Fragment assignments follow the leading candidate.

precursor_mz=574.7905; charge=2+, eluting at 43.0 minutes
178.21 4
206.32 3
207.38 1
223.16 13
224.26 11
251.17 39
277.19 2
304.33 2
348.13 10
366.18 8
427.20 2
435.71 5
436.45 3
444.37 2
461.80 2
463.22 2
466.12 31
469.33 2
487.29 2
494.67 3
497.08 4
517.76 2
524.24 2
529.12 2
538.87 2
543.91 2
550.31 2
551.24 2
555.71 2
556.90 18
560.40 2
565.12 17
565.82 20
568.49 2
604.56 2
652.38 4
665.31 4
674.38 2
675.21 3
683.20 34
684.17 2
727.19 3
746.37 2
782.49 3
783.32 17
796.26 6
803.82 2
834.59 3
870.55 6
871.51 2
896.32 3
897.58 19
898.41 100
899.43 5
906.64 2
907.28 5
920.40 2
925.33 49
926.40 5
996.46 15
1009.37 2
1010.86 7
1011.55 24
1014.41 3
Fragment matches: 466.12 y4+ | 652.38 y6+ +AD | 783.32 y7+ +M | 898.41 y8+ +D | 1011.55 y9+ +L | 251.17 b2+ +HL | 366.18 b3+ +D | 497.08 b4+ +M | 683.20 b6+ +AD | 796.26 b7+ +L | 925.33 b8+ +E | 996.46 b9+ +A | 348.13 b3-H2O+ | 665.31 b6-H2O+ | 907.28 b8-H2O+ | 223.16 a2+ | 565.82 precursor-H2O++ | 684.17 b6+ 13C | 899.43 y8+ 13C | 926.40 b8+ 13C
ID: HLDMADLEAK[+6.0201]
Probability: 99%
Mods: a heavy SILAC label on K10; Elemental formula: C42[13C]6H79N13O17S; Calculated mass: 1147.5639 Da; Bond coverage: 8 of 9; From protein: 2-amino-3-ketobutyrate coenzyme A ligase, mitochondrial (Gcat, O88986); Protein's organism: Mus musculus; Measured neutral mass: 1147.566 Da; Stretches of unproven order: A5-D6

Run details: Taxon: Mus musculus. Conditions of this sample: strain: TtT/GF; material: cultured cells; silac mix: vehicle (light) and SB431542 TGFβ receptor I inhibitor (heavy); fraction: fraction 4. Proteins were proteolysed with trypsin. Note that the instrument was LTQ Orbitrap. Fragment masses are of low resolution, good to about 0.5 m/z.